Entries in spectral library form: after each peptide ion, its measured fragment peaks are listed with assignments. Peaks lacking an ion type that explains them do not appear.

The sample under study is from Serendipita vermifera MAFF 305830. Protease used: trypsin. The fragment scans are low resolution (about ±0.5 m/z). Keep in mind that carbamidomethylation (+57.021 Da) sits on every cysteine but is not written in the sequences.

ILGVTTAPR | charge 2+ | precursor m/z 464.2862
199.19=0.14 <a2>
227.25=0.11 <b2>
272.17=0.04 <y2>
343.26=0.11 <y3>
383.24=0.17 <b4>
407.89=0.02 <y8^2+>
444.49=0.13 <y4>
445.43=0.04 <y4 isotope>
455.37=0.22 <prec-H2O^2+>
484.42=0.02 <b5>
545.39=0.69 <y5>
546.35=0.05 <y5 isotope>
567.45=0.03 <b6-H2O>
701.39=1.00 <y7>
702.44=0.18 <y7 isotope>
814.54=0.05 <y8>
Probability correct: 0.99

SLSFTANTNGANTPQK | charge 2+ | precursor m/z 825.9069
372.39=0.85 <y3>
473.44=0.76 <y4>
697.49=0.21 <y7-H2O>
715.56=0.50 <y7>
725.86=0.60 <y14^2+>
805.49=0.40 <b8-NH3>
816.80=1.00 <prec-H2O^2+>
918.61=0.17 <b9-H2O>
930.60=0.39 <y9>
936.65=0.16 <b9>
1044.52=0.50 <y10>
1045.52=0.14 <y10 isotope>
1046.64=0.39 <b11-H2O>
1487.80=0.16 <b15-NH3>
Probability correct: 0.99